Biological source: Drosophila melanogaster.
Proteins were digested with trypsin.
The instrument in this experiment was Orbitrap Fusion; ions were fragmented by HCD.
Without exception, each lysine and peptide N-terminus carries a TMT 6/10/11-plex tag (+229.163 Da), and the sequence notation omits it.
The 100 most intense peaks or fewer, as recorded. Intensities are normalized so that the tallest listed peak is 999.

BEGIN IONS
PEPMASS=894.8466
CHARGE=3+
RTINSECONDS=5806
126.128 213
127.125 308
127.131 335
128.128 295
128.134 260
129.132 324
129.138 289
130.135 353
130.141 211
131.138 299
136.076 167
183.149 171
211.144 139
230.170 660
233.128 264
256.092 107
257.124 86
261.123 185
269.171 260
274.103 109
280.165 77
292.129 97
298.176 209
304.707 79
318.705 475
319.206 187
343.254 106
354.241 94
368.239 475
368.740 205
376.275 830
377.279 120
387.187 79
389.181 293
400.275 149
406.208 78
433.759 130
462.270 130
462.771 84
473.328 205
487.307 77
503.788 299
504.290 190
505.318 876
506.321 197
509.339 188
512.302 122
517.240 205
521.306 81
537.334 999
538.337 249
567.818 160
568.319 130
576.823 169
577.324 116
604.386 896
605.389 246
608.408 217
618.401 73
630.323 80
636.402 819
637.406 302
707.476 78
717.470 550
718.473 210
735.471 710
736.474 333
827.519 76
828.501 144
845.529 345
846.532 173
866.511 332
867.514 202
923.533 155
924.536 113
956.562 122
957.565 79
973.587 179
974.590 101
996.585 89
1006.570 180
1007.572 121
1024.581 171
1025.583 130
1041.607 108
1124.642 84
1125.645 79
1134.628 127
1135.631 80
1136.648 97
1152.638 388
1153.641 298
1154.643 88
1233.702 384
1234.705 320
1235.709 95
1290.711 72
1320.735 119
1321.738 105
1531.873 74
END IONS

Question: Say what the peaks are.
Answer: 537.334 (b3), 604.386 (y3), 505.318 (y2), 376.275 (y1), 636.402 (b4), 735.471 (b5), 230.170 (intact tag), 717.470 (y4), 368.239 (b5^2+), 318.705 (b4^2+), 1152.638 (b9), 1233.702 (y8), 130.135 (tag reporter), 845.529 (y5), 127.131 (tag reporter), 736.474 (b5 M+1), 866.511 (b6), 129.132 (tag reporter), 1234.705 (y8 M+1), 127.125 (tag reporter), 637.406 (b4 M+1), 131.138 (tag reporter), 503.788 (b8-18^2+), 1153.641 (b9 M+1), 128.128 (tag reporter), 389.181 (int. PYQ), 129.138 (tag reporter), 233.128 (int. PY-28), 269.171 (b3^2+), 128.134 (tag reporter), 538.337 (b3 M+1), 605.389 (y3 M+1), 608.408 (a4), 126.128 (tag reporter), 130.141 (tag reporter), 718.473 (y4 M+1), 298.176 (int. PLS), 368.740 (b5^2+ M+1), 517.240 (int. PYQQ), 867.514 (b6 M+1), 506.321 (y2 M+1), 504.290 (b8-18^2+ M+1), 509.339 (a3), 319.206 (b4^2+ M+1), 261.123 (int. PY), 1006.570 (b8-18), 973.587 (y6), 846.532 (y5 M+1), 183.149 (int. PL-28), 1024.581 (b8), 576.823 (b9^2+), 136.076 (Imm-Y), 567.818 (b9-18^2+), 923.533 (b7), 400.275 (b2), 828.501 (y5-17), 211.144 (int. PL), 433.759 (b6^2+), 462.270 (b7^2+), 1025.583 (b8 M+1), 568.319 (b9-18^2+ M+1), 1134.628 (b9-18), 956.562 (y6-17), 1007.572 (b8-18 M+1), 377.279 (y1 M+1), 1320.735 (y9), 577.324 (b9^2+ M+1), 924.536 (b7 M+1), 343.254 (b1), 1321.738 (y9 M+1), 974.590 (y6 M+1), 292.129 (int. YQ), 1136.648 (y7), 1235.709 (y8 M+2), 996.585 (a8), 1154.643 (b9 M+2), 257.124 (int. QQ), 462.771 (b7^2+ M+1), 1124.642 (a9), 630.323 (int. PYQQL), 1135.631 (b9-18 M+1), 957.565 (y6-17 M+1), 1125.645 (a9 M+1), 707.476 (a5), 487.307 (y2-18), 280.165 (int. PLS-18), 827.519 (y5-18)

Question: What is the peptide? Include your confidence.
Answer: LGHVVMGTQPLSPYQQLVEK
ID confidence: very likely, 90%
Lower-ranked matches: none close